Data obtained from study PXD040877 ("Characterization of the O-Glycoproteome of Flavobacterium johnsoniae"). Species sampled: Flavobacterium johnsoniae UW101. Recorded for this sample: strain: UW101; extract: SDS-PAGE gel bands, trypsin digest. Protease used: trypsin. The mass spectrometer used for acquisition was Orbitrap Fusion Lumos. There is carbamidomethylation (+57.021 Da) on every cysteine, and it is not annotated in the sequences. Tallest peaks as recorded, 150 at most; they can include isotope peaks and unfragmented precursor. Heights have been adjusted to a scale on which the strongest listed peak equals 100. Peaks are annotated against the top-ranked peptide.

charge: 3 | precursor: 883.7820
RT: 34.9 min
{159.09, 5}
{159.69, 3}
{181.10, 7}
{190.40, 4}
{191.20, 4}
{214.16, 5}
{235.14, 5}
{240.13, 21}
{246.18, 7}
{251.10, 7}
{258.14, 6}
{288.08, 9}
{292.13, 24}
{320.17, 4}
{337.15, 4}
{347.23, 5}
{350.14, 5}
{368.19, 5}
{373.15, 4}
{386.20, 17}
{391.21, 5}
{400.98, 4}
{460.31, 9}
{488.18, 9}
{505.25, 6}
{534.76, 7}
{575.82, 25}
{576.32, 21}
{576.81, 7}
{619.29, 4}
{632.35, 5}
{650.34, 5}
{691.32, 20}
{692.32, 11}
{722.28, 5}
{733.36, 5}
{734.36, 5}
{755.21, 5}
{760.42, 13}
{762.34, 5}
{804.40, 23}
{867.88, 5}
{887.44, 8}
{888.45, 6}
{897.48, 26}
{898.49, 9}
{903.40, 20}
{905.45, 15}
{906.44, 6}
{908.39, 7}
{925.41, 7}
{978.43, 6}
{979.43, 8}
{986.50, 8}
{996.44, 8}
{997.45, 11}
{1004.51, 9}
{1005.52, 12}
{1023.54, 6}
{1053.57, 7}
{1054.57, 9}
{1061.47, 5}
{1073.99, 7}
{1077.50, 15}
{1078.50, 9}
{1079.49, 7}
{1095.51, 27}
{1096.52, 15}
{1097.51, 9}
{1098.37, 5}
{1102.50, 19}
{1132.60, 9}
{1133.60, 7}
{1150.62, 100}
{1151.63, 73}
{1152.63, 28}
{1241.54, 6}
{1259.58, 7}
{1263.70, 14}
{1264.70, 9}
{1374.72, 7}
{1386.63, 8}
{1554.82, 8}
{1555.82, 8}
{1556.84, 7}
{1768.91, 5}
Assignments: 240.13 b2-H2O; 246.18 y2; 258.14 b2; 292.13 int. YQ; 347.23 y3; 350.14 int. DYA; 368.19 b3-H2O; 386.20 b3; 391.21 int. PGVH; 460.31 y4; 505.25 int. PGVHN; 575.82 y11 2+; 576.32 y11 2+ isotope; 576.81 y11 2+ 2nd isotope; 632.35 y12 2+; 760.42 y7; 762.34 b6; 897.48 y8; 898.49 y8 isotope; 925.41 b7; 978.43 b8-H2O; 996.44 b8; 1053.57 y10; 1077.50 b9-H2O; 1078.50 b9-H2O isotope; 1079.49 b9-H2O 2nd isotope; 1095.51 b9; 1096.52 b9 isotope; 1097.51 b9 2nd isotope; 1132.60 y11-H2O; 1133.60 y11-H2O isotope; 1150.62 y11; 1151.63 y11 isotope; 1152.63 y11 2nd isotope; 1241.54 b10-NH3; 1263.70 y12; 1264.70 y12 isotope; 1374.72 y13-NH3; 1386.63 b11; 1554.82 y14; 1555.82 y14 isotope
Proposed sequence: EKQFNDYAVYQLPGVHNADITVK
Match confidence: secure
Runners-up: -
Precursor mass error: +0.3 ppm; Intensity explained: 64%; Cleavages seen: 14 of 22; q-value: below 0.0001; Protein's organism: Flavobacterium johnsoniae; Measured neutral mass: 2648.324 Da; Stretches of unproven order: E1-K2, F4-D6, Y10-Q11, G14-V15, N17-D19, V22-K23